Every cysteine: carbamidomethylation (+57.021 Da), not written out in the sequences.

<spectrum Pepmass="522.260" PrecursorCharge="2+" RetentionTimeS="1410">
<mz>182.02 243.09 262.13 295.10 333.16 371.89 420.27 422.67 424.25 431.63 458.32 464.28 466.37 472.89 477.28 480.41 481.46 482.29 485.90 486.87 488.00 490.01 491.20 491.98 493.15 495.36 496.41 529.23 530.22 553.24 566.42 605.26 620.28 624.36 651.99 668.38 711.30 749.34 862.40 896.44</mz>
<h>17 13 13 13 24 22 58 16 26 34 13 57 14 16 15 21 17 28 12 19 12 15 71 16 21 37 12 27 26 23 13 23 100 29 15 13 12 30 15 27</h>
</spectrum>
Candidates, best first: no confident match

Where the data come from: Organisms in this study: Mus musculus and Rattus norvegicus. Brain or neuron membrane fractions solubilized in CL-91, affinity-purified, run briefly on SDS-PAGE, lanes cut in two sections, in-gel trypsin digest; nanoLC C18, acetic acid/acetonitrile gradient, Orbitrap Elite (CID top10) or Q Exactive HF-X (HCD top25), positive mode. Sample details: material: brain membrane fraction; treatment: affinity purification with anti-TAFA1; method: Orbitrap Elite, CID top10. Peptides were generated by digestion with trypsin. Fragmentation was carried out by CID. MS2 resolution: low (0.5 m/z tolerance).